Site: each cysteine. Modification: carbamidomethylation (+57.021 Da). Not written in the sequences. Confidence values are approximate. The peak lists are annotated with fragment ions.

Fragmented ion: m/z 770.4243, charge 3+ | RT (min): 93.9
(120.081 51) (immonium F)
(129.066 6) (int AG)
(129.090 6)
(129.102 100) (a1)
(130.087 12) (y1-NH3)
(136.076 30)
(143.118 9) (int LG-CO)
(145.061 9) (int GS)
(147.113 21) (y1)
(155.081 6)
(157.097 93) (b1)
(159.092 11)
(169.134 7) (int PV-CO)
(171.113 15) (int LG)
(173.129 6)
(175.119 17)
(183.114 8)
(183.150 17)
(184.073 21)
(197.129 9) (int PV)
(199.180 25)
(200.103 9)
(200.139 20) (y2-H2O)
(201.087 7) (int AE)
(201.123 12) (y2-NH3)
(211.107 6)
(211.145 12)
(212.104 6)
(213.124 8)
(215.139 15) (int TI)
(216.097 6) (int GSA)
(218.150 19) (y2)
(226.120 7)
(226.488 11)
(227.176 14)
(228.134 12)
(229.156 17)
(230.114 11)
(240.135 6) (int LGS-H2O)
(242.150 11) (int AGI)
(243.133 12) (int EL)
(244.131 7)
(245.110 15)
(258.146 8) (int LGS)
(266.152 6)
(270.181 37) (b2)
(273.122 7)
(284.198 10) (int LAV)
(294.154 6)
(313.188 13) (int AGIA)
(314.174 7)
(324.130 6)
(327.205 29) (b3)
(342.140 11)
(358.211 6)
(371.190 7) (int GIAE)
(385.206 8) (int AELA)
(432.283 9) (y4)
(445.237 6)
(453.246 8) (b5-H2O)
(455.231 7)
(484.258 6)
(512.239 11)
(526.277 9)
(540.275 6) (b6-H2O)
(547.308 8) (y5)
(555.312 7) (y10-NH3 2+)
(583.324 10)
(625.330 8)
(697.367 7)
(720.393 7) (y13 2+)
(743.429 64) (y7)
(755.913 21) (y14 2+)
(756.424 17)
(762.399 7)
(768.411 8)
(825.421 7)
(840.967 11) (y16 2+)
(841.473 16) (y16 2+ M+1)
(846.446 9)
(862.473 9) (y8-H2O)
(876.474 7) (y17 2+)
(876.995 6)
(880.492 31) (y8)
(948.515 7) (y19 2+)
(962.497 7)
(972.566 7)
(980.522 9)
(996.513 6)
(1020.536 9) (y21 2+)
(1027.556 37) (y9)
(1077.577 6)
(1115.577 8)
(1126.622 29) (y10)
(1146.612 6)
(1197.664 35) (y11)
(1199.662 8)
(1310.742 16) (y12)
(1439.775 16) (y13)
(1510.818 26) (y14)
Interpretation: (+43.01)-LLGSGSAGIAELAVFHPVDTIAK (fairly high, 90%)
Theoretical neutral mass: 2308.2427 Da; Precursor mass error: +3.6 ppm; Matched intensity: 65%; Bonds covered: 18 of 22; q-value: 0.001; Observed mass: 2308.251 Da; Residues the ladder does not order: G5-S6, G8-I9, P17-V18, T20-I21

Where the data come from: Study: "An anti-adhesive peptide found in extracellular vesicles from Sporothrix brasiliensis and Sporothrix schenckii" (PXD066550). The sample is from Sporothrix sp. The protein sample was treated with trypsin for digestion. Fragmentation: HCD; instrument: Orbitrap Exploris 480.